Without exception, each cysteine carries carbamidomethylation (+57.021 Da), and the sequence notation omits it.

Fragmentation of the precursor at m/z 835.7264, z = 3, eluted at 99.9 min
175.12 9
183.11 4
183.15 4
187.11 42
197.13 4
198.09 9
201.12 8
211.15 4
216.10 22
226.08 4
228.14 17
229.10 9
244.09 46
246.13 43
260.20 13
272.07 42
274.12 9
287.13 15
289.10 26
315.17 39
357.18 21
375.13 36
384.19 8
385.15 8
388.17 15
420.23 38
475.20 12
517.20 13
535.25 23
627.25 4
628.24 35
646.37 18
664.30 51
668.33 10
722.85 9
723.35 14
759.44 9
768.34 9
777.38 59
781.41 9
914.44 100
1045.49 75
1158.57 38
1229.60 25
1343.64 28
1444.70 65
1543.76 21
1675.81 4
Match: SVQCLNEMVTNALMHIEDCLK
Confidence in the match: 99%
Modified residues: only the fixed ones
Formula: C103H173N29O35S4
Monoisotopic mass: 2504.1532 Da
Mass error: +1.7 ppm
Intensity explained: 82%
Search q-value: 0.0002
Observed mass: 2504.157 Da
Identified fragments: 260.20 (y2), 420.23 (y3), 535.25 (y4), 664.30 (y5), 777.38 (y6), 914.44 (y7), 1045.49 (y8), 1158.57 (y9), 1229.60 (y10), 1343.64 (y11), 1444.70 (y12), 722.85 (y12^2), 1543.76 (y13), 187.11 (b2), 315.17 (b3), 475.20 (b4), 183.11 (internal VT-H2O), 198.09 (internal TN-H2O), 201.12 (internal VT), 216.10 (internal TN), 226.08 (internal NE-H2O), 228.14 (internal VQ), 244.09 (internal NE), 246.13 (internal CL-CO), 274.12 (internal CL), 287.13 (internal TNA), 289.10 (internal QC), 357.18 (internal LNE), 375.13 (internal NEM), 388.17 (internal VQC), 723.35 (y12^2 iso1)

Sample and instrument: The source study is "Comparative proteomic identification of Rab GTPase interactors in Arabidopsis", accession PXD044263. Sample from Arabidopsis thaliana. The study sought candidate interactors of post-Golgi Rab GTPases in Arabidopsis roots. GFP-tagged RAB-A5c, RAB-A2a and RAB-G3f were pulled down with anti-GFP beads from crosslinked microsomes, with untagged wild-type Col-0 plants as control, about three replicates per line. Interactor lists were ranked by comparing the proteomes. Sample details: strain: Col-0; material: roots; treatment: naphthyl acetic acid; dose: 5 µM; time: 3 days after treatment (17 days growth); medium: 0.3x Murashige and Skoog, 1% sucrose, liquid; extract: anti-GFP co-immunoprecipitation of crosslinked microsomes. Protease used: trypsin. Recorded on Q Exactive.